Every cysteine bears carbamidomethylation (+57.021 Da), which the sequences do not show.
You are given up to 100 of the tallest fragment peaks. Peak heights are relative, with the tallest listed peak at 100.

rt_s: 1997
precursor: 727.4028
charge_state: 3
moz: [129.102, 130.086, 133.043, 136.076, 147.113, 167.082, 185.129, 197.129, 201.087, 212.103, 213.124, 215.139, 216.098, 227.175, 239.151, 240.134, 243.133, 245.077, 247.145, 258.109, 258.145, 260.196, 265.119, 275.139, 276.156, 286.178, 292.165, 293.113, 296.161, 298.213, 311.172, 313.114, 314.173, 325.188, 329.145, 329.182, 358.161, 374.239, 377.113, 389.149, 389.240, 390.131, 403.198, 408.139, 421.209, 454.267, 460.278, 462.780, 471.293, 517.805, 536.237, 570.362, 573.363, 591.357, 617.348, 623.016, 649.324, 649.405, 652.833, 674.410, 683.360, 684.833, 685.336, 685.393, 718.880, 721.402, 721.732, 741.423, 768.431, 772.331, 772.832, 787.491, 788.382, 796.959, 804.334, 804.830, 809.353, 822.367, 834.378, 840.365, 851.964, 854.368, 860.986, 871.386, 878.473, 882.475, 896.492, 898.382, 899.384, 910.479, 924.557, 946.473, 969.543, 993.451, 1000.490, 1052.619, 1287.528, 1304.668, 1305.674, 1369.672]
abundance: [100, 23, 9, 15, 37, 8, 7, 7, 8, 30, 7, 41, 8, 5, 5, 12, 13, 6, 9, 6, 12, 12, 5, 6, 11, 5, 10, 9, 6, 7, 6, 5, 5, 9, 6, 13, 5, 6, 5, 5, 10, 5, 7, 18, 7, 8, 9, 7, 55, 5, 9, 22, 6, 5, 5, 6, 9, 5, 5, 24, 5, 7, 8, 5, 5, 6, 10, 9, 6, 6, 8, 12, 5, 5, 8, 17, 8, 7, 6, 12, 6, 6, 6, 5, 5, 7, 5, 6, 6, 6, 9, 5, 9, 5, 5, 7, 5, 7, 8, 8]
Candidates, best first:
* ELAEQKATEKQHITLALEK (99%)
Modifications: none; Precursor mass error: +0.8 ppm; Explained intensity: 43%; Cleavages seen: 13 of 18; Protein match: MICOS complex subunit MIC60 (IMMT, Q16891); Residues: 418-436; Organism: Homo sapiens; Measured neutral mass: 2179.187 Da; Stretches of unproven order: E1-L2, E4-K6, A7-E9
Assigned peaks: y1-H2O+ (129.102), y1-NH3+ (130.086), y1+ (147.113), a2+ (215.139), b2+ (243.133), y2-H2O+ (258.145), y2+ (276.156), a3+ (286.178), b3-H2O+ (296.161), internal LAL (298.213), b3+ (314.173), internal AEQ (329.145), y3+ (389.240), y8-NH3++ (454.267), y4+ (460.278), y8++ (462.780), y9-H2O++ (517.805), y5+ (573.363), y16+++ (623.016), y6+ (674.410), precursor-H2O+++ (721.402), precursor-NH3+++ (721.732), y13++ (741.423), y7+ (787.491), y14-NH3++ (796.959), b15-H2O++ (851.964), y15-NH3++ (860.986), b16++ (896.492), y8+ (924.557), y17++ (969.543), b9+ (1000.490), y9+ (1052.619)

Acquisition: The biological material was derived from Homo sapiens. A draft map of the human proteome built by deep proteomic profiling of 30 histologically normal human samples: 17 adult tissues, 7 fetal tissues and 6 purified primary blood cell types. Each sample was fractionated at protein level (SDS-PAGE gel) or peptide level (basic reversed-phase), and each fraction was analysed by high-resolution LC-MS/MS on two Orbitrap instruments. Sample conditions: clinical group: histologically normal; time: fetal; material: ovary; extract: basic reversed-phase peptide fractionation; method: basic reversed-phase fractionation, LTQ Orbitrap Elite; fraction: 02. The protein sample was treated with trypsin for digestion. The experiment used HCD for fragmentation.